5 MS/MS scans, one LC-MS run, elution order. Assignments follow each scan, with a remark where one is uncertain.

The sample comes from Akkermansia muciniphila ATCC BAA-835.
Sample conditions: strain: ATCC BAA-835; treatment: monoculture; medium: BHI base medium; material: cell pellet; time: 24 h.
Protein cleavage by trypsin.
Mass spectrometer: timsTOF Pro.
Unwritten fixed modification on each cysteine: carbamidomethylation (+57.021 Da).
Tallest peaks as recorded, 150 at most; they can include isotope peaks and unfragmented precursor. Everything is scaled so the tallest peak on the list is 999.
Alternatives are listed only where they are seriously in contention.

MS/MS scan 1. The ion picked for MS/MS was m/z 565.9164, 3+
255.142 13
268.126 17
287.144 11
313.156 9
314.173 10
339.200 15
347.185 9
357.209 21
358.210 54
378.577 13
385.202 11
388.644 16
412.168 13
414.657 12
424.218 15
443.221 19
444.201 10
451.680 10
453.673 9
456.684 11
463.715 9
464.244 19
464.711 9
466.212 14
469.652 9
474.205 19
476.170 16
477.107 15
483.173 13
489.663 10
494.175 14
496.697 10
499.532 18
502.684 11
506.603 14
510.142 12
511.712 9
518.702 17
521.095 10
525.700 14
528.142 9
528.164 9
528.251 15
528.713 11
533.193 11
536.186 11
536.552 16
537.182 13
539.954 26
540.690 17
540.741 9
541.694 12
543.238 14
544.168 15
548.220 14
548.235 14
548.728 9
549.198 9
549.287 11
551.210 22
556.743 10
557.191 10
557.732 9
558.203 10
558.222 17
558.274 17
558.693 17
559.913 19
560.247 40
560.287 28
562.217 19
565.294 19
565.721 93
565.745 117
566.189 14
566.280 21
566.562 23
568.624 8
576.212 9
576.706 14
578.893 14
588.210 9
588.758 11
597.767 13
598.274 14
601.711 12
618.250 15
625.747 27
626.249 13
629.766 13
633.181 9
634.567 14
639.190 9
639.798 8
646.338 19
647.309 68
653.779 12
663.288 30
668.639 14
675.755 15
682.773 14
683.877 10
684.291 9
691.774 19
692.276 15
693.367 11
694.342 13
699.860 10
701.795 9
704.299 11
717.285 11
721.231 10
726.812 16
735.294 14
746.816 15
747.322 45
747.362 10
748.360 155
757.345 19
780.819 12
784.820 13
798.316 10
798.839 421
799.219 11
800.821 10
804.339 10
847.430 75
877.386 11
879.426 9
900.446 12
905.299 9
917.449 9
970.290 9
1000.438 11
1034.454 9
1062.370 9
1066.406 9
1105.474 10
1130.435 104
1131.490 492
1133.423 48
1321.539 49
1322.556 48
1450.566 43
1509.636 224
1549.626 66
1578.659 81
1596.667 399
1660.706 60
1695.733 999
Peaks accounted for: no assignments
Proposed sequence: not identified
Measured neutral mass: 1694.727 Da

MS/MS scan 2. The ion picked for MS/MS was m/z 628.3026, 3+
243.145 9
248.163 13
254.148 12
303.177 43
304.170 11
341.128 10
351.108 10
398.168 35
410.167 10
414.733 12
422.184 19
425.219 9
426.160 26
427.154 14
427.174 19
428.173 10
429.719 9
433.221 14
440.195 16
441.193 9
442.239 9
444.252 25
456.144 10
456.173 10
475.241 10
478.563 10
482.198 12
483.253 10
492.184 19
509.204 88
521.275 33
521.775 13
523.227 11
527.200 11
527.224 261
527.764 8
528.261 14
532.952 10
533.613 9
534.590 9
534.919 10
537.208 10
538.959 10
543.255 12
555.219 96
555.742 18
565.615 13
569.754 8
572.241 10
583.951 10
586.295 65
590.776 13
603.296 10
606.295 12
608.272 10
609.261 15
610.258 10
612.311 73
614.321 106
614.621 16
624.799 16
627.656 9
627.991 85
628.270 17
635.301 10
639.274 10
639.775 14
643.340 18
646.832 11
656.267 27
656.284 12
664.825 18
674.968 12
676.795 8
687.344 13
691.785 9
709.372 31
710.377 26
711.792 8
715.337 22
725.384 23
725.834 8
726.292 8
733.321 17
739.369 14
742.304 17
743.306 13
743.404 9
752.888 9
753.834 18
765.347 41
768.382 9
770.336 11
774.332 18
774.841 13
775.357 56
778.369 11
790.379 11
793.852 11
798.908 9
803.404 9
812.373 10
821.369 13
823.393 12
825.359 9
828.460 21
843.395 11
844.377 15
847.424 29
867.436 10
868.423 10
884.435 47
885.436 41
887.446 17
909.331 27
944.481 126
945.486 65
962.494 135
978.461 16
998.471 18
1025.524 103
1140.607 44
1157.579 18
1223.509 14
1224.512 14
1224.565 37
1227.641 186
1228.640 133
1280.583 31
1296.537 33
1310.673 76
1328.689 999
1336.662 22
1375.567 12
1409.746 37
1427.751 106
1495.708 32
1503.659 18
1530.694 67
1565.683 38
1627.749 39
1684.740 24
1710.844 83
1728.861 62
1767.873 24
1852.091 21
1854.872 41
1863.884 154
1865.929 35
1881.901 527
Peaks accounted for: y(2)+ 303.177, y(5)+ 586.295, y(6)+ 687.344, y(9)++ 521.275, y(10)+ 1140.607, y(11)+ 1227.641, y(11)++ 614.321, y(12)+ 1328.689, y(13)+ 1427.751, y(15)+ 1710.844, y(16)+ 1767.873, y(16)++ 884.435, b(4)+ 456.144, b(5)+ 555.219, b(6)+ 656.267, b(9)+ 998.471, y(8)-H2O+ 867.436, y(8)-NH3+ 868.423, y(12)-H2O+ 1310.673, y(13)-H2O+ 1409.746, y(14)-NH3++ 798.908, y(15)-NH3++ 847.424, b(5)-H2O+ 537.208, b(12)-NH3+ 1280.583, a(5)+ 527.224, a(6)+ 628.270, int(GN[Ammonia-loss]WV) 440.195, int(TSVR) 444.252, y(9)++ isotope 521.775, y(11)+ isotope 1228.640
Proposed sequence: DGN[Ammonia-loss]WVTSVRPTTPADQR
Assignment confidence: 70%
Measured neutral mass: 1881.886 Da

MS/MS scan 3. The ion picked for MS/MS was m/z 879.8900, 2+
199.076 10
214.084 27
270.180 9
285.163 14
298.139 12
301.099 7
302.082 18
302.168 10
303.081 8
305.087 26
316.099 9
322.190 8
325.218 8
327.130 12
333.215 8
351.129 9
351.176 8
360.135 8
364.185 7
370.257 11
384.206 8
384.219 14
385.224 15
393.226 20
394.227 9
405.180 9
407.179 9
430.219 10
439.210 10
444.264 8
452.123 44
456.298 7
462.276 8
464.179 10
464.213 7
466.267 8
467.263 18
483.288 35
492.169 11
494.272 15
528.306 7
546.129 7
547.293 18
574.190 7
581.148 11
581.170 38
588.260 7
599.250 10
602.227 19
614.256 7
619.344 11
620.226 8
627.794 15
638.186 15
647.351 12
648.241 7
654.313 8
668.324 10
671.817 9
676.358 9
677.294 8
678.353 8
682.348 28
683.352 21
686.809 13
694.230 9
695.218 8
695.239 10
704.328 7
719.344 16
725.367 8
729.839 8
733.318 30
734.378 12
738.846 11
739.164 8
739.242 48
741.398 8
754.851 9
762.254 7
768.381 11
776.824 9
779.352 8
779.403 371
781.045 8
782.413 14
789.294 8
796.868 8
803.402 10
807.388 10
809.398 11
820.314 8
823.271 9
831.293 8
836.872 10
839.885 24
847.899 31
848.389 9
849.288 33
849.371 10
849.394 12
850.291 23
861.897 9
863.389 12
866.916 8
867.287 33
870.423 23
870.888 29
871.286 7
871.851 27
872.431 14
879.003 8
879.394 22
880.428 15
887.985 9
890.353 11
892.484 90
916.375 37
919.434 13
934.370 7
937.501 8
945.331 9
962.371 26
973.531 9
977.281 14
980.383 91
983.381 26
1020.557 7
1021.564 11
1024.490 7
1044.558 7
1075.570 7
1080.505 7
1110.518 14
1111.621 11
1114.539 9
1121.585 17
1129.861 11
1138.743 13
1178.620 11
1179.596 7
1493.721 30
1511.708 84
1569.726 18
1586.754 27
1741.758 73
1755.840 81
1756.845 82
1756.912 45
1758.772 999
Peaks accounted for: y(2)+ 322.190, y(3)+ 393.226, y(4)+ 494.272, y(6)+ 682.348, y(7)+ 779.403, y(8)+ 892.484, y(9)+ 1020.557, y(10)+ 1121.585, y(11)+ 1178.620, y(14)+ 1511.708, b(3)+ 305.087, b(4)+ 452.123, b(5)+ 581.170, b(6)+ 638.186, b(7)+ 739.242, b(8)+ 867.287, b(9)+ 980.383, y(13)-NH3++ 719.344, y(14)-H2O+ 1493.721, b(6)-CH4SO+ 574.190, b(8)-H2O+ 849.288, b(9)-CH4SO+ 916.375, b(9)-H2O+ 962.371, precursor-H2O++ 870.888, precursor+ 1758.772, y(3)+ isotope 394.227, y(6)+ isotope 683.352, b(8)-H2O+ isotope 850.291
Proposed sequence: SCGM[Oxidation]EGTQLPSTTAFR
Assignment confidence: 99%
Theoretical neutral mass: 1757.7713 Da; Error: -3.3 ppm; Intensity explained: 57%; Taxon: Akkermansia muciniphila; Measured neutral mass: 1757.765 Da

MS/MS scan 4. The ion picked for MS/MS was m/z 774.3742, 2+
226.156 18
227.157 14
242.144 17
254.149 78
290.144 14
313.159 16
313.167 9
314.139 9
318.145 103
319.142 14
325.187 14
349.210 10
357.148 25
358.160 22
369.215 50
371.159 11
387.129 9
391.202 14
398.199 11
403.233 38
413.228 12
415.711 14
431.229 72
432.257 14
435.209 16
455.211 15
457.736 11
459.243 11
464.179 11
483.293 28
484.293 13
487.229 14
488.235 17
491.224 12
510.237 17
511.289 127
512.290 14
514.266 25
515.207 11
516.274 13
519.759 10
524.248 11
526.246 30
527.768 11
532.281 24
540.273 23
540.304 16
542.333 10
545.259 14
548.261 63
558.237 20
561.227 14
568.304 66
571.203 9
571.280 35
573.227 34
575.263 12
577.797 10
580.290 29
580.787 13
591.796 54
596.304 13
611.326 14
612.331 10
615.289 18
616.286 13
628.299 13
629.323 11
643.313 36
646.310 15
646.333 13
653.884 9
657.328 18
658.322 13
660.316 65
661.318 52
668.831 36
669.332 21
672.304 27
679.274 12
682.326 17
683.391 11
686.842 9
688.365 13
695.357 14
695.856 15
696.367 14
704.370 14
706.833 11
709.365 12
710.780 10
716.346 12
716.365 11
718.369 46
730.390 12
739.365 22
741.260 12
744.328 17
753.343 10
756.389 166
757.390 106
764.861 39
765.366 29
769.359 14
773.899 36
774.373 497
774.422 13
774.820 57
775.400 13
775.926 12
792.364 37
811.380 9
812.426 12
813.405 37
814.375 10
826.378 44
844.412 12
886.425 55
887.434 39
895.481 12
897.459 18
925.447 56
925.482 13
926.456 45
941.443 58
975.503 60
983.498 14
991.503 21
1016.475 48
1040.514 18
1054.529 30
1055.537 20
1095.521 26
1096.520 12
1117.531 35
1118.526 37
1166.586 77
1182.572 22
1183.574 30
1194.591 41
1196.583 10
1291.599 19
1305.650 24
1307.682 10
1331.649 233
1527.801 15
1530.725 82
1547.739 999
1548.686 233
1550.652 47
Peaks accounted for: y(3)+ 349.210, y(6)+ 756.389, y(8)+ 1016.475, y(9)+ 1117.531, b(3)+ 318.145, b(4)+ 431.229, b(5)+ 532.281, b(7)+ 792.364, y(6)-NH3+ 739.365, y(7)-H2O++ 435.209, b(5)-H2O+ 514.266, b(6)-H2O+ 643.313, a(3)+ 290.144, a(4)+ 403.233, precursor++ 774.373, precursor+ 1547.739, y(6)+ isotope 757.390, y(9)+ isotope 1118.526
Proposed sequence: PGYLTEMPYFTTK
Assignment confidence: 65%
Measured neutral mass: 1546.734 Da

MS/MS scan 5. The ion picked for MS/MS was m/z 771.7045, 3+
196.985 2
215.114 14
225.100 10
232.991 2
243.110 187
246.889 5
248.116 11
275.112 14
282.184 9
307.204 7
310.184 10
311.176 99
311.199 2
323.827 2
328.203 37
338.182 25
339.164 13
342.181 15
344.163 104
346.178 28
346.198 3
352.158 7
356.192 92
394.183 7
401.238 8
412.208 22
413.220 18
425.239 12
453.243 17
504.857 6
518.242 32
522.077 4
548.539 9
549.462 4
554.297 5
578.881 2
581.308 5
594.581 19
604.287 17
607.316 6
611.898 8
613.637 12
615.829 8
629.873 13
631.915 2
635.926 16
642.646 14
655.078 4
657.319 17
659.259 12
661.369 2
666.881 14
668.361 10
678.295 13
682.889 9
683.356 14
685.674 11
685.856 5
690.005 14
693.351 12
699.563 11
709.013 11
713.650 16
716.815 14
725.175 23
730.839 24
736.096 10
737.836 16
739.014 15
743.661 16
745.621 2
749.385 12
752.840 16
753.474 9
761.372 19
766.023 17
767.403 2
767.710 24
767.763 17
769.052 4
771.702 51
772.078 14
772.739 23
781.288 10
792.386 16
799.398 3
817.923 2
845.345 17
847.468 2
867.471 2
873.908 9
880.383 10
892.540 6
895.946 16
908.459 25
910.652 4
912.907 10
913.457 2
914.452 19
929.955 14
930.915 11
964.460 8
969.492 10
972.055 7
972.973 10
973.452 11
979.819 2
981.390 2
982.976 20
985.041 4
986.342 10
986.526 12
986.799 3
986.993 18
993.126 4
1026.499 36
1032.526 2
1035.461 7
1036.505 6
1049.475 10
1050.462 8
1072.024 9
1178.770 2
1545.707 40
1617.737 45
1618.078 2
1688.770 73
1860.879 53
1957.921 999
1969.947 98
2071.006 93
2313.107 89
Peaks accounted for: y(3)+ 344.163, y(9)+ 914.452, y(16)+ 1617.737, y(17)+ 1688.770, y(19)+ 1860.879, y(20)+ 1957.921, y(21)+ 2071.006, b(3)+ 243.110, b(4)+ 356.192, b(5)+ 453.243, b(6)+ 554.297, b(9)+ 767.403, b(21)+ 1969.947, b(3)-H2O+ 225.100, b(4)-H2O+ 338.182, b(4)-NH3+ 339.164, b(7)-H2O+ 607.316, b(9)-H2O+ 749.385, a(3)+ 215.114, precursor-NH3+++ 766.023, precursor+++ 771.702, precursor+ 2313.107
Proposed sequence: GNALPTAAAPESALPASEGLLPPM, carrying a calcium ion in place of two protons (+37.947 Da) at an undetermined site
Assignment confidence: 40%
Measured neutral mass: 2312.092 Da